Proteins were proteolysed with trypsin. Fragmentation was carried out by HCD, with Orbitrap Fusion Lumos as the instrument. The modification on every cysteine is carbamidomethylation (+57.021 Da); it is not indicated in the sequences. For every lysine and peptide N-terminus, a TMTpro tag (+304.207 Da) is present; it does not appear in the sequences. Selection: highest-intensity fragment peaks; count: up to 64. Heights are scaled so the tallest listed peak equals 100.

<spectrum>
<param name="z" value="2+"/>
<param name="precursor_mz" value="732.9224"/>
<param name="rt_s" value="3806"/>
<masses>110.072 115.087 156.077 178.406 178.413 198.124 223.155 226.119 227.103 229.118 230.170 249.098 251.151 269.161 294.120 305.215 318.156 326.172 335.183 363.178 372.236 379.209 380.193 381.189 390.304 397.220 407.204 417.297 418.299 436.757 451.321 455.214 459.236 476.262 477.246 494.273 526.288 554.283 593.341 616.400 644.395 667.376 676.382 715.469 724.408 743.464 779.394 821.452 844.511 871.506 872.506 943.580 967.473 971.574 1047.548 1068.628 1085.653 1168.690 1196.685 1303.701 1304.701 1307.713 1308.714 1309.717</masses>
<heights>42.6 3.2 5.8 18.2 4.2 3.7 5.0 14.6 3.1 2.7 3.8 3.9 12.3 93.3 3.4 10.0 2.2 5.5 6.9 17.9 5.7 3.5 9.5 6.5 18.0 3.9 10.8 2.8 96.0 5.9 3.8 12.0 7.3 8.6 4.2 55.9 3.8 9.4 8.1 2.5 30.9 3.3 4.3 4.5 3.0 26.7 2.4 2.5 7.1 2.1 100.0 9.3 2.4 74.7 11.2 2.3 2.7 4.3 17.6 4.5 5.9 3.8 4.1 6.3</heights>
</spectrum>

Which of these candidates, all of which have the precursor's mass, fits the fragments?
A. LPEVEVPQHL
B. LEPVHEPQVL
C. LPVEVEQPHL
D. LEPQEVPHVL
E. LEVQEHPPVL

Option: A; peptide: LPEVEVPQHL.

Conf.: confident
Explained peaks: 269.161 y2, 397.220 y3, 494.273 y4, 593.341 y5, 821.452 y7, 1047.548 y9, 418.299 b1, 644.395 b3, 743.464 b4, 872.506 b5, 971.574 b6, 1068.628 b7, 1196.685 b8, 667.376 b9²⁺, 251.151 y2-H2O, 379.209 y3-H2O, 380.193 y3-NH3, 476.262 y4-H2O, 477.246 y4-NH3, 390.304 a1, 616.400 a3, 715.469 a4, 844.511 a5, 943.580 a6, 1168.690 a8, 724.408 p-NH3²⁺, 198.124 int. PQ-CO, 226.119 int. PQ, 227.103 int. PE, 229.118 int. EV, 326.172 int. PEV, 363.178 int. PQH, 455.214 int. PEVE, 554.283 int. PEVEV, 110.072 H immonium, 305.215 intact tag